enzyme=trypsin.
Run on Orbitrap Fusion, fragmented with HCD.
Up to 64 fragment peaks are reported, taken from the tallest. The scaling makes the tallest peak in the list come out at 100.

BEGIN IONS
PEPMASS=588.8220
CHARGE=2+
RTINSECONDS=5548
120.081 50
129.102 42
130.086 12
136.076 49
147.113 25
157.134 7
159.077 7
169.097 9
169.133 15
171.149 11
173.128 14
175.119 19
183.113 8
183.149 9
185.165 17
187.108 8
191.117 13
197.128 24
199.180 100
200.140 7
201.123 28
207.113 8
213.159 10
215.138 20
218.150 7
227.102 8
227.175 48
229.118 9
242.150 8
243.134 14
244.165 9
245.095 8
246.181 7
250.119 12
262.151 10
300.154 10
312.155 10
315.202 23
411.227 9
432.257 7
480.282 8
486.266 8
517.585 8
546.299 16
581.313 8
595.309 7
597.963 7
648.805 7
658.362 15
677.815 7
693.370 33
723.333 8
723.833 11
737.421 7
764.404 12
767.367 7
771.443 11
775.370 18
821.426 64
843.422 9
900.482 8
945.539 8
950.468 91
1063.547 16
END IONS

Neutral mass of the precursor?
Subtract 1.00728 from the m/z and multiply the result by 2: 1175.629 Da.

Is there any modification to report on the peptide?
Negative.

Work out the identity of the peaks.
imm. F at 120.08, internal-VS-H2O at 169.10, y1 at 175.12, internal-VS at 187.11, a2 at 199.18, internal-LE-CO at 215.14, b2 at 227.18, internal-LE at 243.13, y2 at 262.15, internal-LEG at 300.15, y4 at 432.26, y5 at 546.30, y6 at 693.37, y7 at 764.40, y8 at 821.43, y9 at 950.47, y10 at 1063.55

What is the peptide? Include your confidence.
{"ILEGAFNAVSR": "confident"}

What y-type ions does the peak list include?
y1, y2, y4, y5, y6, y7, y8, y9 and y10.

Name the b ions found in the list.
b2.